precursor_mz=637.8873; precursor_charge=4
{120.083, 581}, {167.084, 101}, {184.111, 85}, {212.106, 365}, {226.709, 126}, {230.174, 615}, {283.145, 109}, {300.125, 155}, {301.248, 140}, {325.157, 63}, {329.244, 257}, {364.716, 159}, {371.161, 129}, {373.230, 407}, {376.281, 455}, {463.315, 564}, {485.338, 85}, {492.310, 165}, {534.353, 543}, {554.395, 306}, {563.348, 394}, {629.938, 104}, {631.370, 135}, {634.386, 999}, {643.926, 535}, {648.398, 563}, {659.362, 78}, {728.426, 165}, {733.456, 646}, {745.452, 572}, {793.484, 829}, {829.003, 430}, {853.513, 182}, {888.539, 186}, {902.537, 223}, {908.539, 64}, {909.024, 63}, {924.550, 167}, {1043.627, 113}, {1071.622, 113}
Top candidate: (tmt)-VYAAVPVK(tmt)PSDAFPNASK(tmt) [secure]
Mods: a TMT 6/10/11-plex tag on the N-terminus, a TMT 6/10/11-plex tag on K8 and a TMT 6/10/11-plex tag on K18; Mass error: +20.8 ppm; Cleavages seen: 13 of 17; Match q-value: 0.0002; Observed mass: 2547.520 Da; Order not fixed by the main ion series: P6-K8, P9-D11
Assignments:
{120.083, 581} immonium F, {167.084, 101} ?, {184.111, 85} PN-CO internal, {212.106, 365} PN internal, {226.709, 126} ?, {230.174, 615} cleaved tag, {283.145, 109} PNA internal, {300.125, 155} PSD internal, {301.248, 140} a1, {325.157, 63} ?, {329.244, 257} b1, {364.716, 159} y5-NH3++, {371.161, 129} PSDA internal, {373.230, 407} y5++, {376.281, 455} y1, {463.315, 564} y2, {485.338, 85} ?, {492.310, 165} b2, {534.353, 543} y3, {554.395, 306} PVK(tmt) internal, {563.348, 394} b3, {629.938, 104} ?, {631.370, 135} y4-NH3, {634.386, 999} b4, {643.926, 535} b8++, {648.398, 563} y4, {659.362, 78} ?, {728.426, 165} y5-NH3, {733.456, 646} b5, {745.452, 572} y5, {793.484, 829} b11++, {829.003, 430} b12++, {853.513, 182} PVK(tmt)PSD internal, {888.539, 186} ?, {902.537, 223} b13++, {908.539, 64} y13++, {909.024, 63} ?, {924.550, 167} ?, {1043.627, 113} ?, {1071.622, 113} ?

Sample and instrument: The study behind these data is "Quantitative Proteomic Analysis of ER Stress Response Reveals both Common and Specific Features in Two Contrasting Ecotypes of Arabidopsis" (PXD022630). Sampled organism(s): Arabidopsis thaliana. Recorded for this sample: material: whole seedlings. The enzyme used for digestion was trypsin. Data were collected with HCD fragmentation on Q Exactive.